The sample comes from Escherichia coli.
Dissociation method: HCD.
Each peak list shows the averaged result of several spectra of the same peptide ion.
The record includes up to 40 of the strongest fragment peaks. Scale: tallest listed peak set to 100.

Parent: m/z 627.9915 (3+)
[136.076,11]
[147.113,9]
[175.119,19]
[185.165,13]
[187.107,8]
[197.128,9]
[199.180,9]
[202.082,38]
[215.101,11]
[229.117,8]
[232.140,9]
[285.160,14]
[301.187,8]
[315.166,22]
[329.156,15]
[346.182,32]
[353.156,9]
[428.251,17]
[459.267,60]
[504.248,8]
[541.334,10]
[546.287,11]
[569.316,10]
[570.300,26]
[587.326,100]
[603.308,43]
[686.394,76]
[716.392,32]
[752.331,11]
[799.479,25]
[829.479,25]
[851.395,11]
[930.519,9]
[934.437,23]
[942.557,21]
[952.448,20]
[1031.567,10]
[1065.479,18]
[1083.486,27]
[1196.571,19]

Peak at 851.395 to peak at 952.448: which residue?
A residue mass of 101.048, that of threonine (T), matches the observed gap of 101.053.

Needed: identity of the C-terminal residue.
Arginine (R)

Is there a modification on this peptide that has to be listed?
No modifications to list.

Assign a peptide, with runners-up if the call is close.
VDANNHTVTMLVQINGR [confident]

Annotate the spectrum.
{"587.326": "y5", "686.394": "y6", "459.267": "y4", "346.182": "y3", "1083.486": "b10", "570.300": "y5-NH3", "799.479": "y7", "934.437": "b9-H2O", "952.448": "b9", "175.119": "y1", "1196.571": "b11", "1065.479": "b10-H2O", "329.156": "y3-NH3", "285.160": "int. ING", "215.101": "b2", "851.395": "b8", "752.331": "b7", "1031.567": "y9", "353.156": "int. NHT", "232.140": "y2", "930.519": "y8", "187.107": "a2"}

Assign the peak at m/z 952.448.
m/z 952.448 is labelled b9, which refers to the first 9 residues (VDANNHTVT), charge 1+.